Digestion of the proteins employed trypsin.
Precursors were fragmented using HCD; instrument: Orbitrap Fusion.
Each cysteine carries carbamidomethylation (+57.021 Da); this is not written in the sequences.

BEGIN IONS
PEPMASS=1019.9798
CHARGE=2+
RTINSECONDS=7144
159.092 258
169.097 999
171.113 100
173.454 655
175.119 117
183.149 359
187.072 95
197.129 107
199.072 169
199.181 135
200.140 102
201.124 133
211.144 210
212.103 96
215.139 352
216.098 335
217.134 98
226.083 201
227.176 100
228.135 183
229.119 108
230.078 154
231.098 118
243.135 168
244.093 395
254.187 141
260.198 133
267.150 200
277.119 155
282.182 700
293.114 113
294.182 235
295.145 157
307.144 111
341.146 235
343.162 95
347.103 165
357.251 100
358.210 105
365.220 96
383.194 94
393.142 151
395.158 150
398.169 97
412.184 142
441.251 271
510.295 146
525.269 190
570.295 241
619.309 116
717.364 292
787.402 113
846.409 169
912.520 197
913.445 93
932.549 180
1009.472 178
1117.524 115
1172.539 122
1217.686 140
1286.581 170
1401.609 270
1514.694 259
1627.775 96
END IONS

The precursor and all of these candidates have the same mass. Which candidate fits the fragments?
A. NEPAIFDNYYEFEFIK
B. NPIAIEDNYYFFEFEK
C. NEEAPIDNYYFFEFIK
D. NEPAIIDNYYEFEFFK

Answer: D

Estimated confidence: near certain
Fragment matches: y2 = 294.18; y3 = 441.25; y4 = 570.30; y5 = 717.36; y6 = 846.41; y7 = 1009.47; y8 = 1172.54; y9 = 1286.58; y10 = 1401.61; y11 = 1514.69; y12 = 1627.78; b2 = 244.09; b3 = 341.15; b4 = 412.18; b5 = 525.27; b2-H2O = 226.08; b4-NH3 = 395.16; a2 = 216.10; int(PAI) = 282.18; int(IDN) = 343.16; int(DNY) = 393.14; int(PAIID) = 510.30